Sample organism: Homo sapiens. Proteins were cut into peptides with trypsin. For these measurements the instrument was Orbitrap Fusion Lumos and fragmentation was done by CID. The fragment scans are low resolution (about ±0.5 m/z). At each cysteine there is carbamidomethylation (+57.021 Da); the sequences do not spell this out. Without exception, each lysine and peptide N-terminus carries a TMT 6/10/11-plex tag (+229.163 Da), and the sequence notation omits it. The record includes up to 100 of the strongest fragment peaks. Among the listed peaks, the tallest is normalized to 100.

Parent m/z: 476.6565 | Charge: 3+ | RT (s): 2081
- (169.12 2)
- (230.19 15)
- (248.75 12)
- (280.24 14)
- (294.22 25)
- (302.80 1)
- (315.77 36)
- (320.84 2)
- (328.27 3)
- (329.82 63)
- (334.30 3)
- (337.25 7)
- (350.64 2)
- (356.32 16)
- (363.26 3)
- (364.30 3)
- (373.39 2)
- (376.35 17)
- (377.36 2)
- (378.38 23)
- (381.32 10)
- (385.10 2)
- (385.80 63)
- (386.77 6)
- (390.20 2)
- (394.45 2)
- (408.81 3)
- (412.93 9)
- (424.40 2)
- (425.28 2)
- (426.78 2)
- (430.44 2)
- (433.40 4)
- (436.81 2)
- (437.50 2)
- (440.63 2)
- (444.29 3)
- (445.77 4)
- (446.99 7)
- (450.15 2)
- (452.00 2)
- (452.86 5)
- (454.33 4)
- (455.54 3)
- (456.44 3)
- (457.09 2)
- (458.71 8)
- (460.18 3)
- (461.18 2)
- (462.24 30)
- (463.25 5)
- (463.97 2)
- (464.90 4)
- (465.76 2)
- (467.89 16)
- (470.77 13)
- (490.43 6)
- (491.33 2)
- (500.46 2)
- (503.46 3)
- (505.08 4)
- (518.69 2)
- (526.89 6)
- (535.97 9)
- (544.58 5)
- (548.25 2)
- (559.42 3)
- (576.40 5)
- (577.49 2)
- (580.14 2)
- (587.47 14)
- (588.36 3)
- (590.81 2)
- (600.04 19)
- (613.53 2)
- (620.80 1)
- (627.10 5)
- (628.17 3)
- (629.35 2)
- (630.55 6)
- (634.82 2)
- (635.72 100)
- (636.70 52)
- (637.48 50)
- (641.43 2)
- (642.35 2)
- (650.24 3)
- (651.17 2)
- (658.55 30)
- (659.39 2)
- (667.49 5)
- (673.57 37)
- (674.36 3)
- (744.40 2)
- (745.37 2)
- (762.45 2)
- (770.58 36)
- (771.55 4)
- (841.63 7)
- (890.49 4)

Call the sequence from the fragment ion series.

The precursor appears at m/z 476.6565 with charge 3+; its neutral mass is 1426.948 Da.

y series, read from the C-terminus, beginning at water plus a proton (19.018):
y1 376.35: +357.33 = K(+229.16)
y3 576.40: +200.05 = a gap (could be A + E, or L/I + S, or T + V, in either order)
y4 673.57: +97.17 = P
y5 770.58: +97.01 = P
y6 841.63: +71.05 = A
Subtract the last y ion from the whole peptide (MH+): 586.32 = K(+229.16) with the terminal +229.16

b series, N-terminal residue first, counted from a proton (1.007):
b1 587.47: +586.46 = K(+229.16) with the terminal +229.16
b2 658.55: +71.08 = A

So far the sequence reads KAPP[gap 200.05]K, with masses in place of the unread parts.

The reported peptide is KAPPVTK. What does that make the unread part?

200.05 Da is VT, whose residues add up to 200.116.
Whole peptide: calculated 1426.948 Da, measured 1426.948.

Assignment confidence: 98%
Peak assignments:
294.22 → b1^2+
329.82 → b2^2+
337.25 → y4^2+
376.35 → y1
377.36 → y1 13C
378.38 → b3^2+
385.80 → y5^2+
470.77 → p-18^3+
526.89 → b6^2+
576.40 → y3
577.49 → y3 13C
587.47 → b1
588.36 → b1 13C
630.55 → a2
658.55 → b2
659.39 → b2 13C
673.57 → y4
770.58 → y5
771.55 → y5 13C
841.63 → y6